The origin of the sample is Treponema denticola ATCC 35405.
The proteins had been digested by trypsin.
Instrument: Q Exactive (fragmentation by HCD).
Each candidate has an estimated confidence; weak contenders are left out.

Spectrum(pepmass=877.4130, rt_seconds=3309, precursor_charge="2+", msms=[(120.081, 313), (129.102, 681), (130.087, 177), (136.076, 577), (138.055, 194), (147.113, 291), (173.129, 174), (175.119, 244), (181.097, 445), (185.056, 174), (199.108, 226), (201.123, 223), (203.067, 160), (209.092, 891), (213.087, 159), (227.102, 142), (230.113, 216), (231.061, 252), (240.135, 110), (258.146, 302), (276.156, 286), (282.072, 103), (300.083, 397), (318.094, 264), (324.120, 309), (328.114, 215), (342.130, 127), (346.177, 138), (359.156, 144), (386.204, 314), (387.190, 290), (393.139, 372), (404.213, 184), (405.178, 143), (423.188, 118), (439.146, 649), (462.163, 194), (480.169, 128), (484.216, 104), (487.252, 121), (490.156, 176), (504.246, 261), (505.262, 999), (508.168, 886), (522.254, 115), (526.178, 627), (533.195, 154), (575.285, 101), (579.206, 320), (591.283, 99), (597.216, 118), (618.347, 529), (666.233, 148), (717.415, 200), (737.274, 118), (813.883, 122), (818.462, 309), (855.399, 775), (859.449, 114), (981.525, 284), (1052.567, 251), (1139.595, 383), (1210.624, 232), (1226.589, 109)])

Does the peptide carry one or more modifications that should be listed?
No reportable modification.

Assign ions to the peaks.
129.102	y1-H2O
130.087	y1-NH3
136.076	Imm-Y
147.113	y1
173.129	int. TV-CO
185.056	int. DS-H2O
199.108	a2
201.123	int. TV
203.067	int. DS
209.092	b2-H2O
213.087	int. PD
227.102	b2
230.113	int. TQ
231.061	int. DD
258.146	y2-H2O
276.156	y2
300.083	int. DDS-H2O
318.094	int. DDS
324.120	b3-H2O
328.114	int. PDD
342.130	b3
359.156	int. TQE
386.204	y3-H2O
387.190	y3-NH3
404.213	y3
423.188	int. SAYT
439.146	b4-H2O
487.252	y4-H2O
505.262	y4
526.178	b5-H2O
597.216	b6-H2O
618.347	y5
717.415	y6
818.462	y7
981.525	y8
1052.567	y9
1139.595	y10
1210.624	y11

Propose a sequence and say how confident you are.
1) EPDDSASAYTVITQEK [99%]

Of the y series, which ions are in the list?
y1, y2, y3, y4, y5, y6, y7, y8, y9, y10 and y11.

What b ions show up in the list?
b2 and b3.